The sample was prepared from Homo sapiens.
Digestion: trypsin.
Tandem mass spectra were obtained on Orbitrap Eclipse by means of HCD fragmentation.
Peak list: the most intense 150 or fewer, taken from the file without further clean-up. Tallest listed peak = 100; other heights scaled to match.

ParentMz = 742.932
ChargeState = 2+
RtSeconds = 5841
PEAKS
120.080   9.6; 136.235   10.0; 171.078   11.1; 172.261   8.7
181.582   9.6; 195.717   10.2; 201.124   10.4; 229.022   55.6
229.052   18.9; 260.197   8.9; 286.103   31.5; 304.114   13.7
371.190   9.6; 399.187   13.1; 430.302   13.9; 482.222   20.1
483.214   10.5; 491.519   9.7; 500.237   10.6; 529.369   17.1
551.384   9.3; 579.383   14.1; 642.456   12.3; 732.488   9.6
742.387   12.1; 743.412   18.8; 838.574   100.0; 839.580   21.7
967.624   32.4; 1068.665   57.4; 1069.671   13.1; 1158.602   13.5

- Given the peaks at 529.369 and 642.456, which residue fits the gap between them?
  Gap 113.087: leucine or isoleucine (L/I), residue mass 113.084.

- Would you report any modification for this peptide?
  The answer is no.

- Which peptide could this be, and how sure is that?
  ESSLTEPVIVGLLK, 99%

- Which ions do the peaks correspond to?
  838.57,y8
1068.67,y10
967.62,y9
286.10,b3-H2O
839.58,y8 iso1
529.37,y5
579.38,int. PVIVGL
430.30,y4
304.11,b3
399.19,b4-H2O
1069.67,y10 iso1
642.46,y6
500.24,b5-H2O
201.12,int. SL
260.20,y2

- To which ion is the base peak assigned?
  The m/z 838.574 peak is y8, meaning the last 8 residues (PVIVGLLK), charge 1+.